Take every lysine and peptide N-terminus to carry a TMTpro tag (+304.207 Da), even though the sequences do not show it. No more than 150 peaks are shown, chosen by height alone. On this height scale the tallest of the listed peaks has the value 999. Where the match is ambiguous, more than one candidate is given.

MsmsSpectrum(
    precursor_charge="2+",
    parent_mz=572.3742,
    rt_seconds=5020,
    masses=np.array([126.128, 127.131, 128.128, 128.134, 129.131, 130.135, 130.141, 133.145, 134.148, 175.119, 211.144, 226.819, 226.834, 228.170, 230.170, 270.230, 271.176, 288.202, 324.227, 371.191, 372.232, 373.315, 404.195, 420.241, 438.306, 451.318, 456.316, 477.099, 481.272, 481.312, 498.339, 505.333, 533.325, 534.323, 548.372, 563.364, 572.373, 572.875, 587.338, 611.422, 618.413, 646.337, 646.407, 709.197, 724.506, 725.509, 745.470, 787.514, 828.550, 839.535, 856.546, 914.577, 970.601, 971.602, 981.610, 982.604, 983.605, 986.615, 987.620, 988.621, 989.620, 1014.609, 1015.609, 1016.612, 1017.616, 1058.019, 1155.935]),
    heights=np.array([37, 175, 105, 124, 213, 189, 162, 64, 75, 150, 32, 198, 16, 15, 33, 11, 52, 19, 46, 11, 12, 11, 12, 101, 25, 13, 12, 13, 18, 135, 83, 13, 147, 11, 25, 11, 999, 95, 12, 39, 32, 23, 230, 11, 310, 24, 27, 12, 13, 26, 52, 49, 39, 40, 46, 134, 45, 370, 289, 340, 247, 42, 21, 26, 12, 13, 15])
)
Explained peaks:
mz,ion
175.119,y1 +R
288.202,y2 +L
498.339,y4 +IP
611.422,y5 +L
724.506,y6 +L
420.241,b1 +D
533.325,b2 +L
646.407,b3 +L
856.546,b5 +IP
271.176,y2-NH3
481.312,y4-NH3
505.333,a2
618.413,a3
828.550,a5
563.364,prec-H2O^2
572.373,prec^2
211.144,internal IP
324.227,internal LIP
126.128,reporter
127.131,reporter
128.128,reporter
128.134,reporter
129.131,reporter
130.135,reporter
130.141,reporter
133.145,reporter
134.148,reporter
534.323,b2 M+1
572.875,prec^2 M+1
725.509,y6 M+1
Best hit: DLLIPLR
Match confidence: tentative
Alternative assignments: DLIIPIR (tentative)
Precursor neutral mass: 1142.734 Da

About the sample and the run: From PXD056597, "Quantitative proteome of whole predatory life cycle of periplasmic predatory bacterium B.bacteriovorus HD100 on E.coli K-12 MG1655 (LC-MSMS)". The sample was taken from Bdellovibrio bacteriovorus HD100. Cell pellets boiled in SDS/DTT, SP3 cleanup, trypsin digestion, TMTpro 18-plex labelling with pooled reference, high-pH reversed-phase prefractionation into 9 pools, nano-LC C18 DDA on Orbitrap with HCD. Sample conditions: strain: HD100 and K-12 MG1655; material: cell pellet; genotype: wild type; medium: Ca/HEPES buffer. The enzyme used for digestion was trypsin. Recorded on Orbitrap Fusion Lumos.